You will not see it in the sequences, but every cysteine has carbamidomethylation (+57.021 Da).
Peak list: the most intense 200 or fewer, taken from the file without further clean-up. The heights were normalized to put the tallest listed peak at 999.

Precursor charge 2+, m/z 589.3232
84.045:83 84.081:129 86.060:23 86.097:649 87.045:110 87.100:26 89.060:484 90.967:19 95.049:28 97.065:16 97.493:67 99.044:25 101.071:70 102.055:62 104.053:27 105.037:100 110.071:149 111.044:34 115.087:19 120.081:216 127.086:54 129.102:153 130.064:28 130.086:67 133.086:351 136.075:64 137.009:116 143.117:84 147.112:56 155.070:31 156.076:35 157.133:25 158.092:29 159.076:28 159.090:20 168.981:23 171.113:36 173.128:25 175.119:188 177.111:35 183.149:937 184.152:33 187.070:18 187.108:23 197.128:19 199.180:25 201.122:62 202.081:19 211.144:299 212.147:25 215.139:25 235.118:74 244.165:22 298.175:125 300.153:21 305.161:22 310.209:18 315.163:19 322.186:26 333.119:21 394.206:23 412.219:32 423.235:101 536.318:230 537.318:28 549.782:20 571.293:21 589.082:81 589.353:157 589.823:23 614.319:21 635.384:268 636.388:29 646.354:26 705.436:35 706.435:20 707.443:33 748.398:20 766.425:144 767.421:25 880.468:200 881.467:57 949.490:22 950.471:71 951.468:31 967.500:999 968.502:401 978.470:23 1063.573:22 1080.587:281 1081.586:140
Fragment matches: 86.097 imm. L/I | 87.100 imm. L/I M+1 | 104.053 imm. M | 120.081 imm. F | 158.092 y1-17 | 173.128 internal LS-28 | 175.119 y1 | 183.149 a2 | 184.152 a2 M+1 | 197.128 internal LT-18 | 201.122 internal LS | 202.081 internal SN | 211.144 b2 | 212.147 b2 M+1 | 215.139 internal LT | 298.175 b3 | 305.161 y2-17 | 315.163 internal LSN | 322.186 y2 | 394.206 b4-18 | 412.219 b4 | 423.235 y3 | 536.318 y4 | 537.318 y4 M+1 | 635.384 y5 | 636.388 y5 M+1 | 766.425 y6 | 880.468 y7 | 881.467 y7 M+1 | 949.490 y8-18 | 950.471 y8-17 | 951.468 y8-17 M+1 | 967.500 y8 | 968.502 y8 M+1 | 1080.587 y9 | 1081.586 y9 M+1
Best match: PLSNMVLTFR
Chance of being right: 0.99
PTMs: none
Theoretical neutral mass: 1176.6325 Da
Intensity explained: 63%
Source protein: NADH dehydrogenase [ubiquinone] iron-sulfur protein 4, mitochondrial (EGK_16476, A0A8J8XAH3)
Protein positions: 119-128
Species: Macaca mulatta
Neutral mass: 1176.632 Da
Peptide ends: one end was not made by the enzyme
Order taken from the database: none

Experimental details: Organisms in this study: Macaca mulatta and Rattus norvegicus. Digestion protease: trypsin. Analysis was carried out on Q Exactive.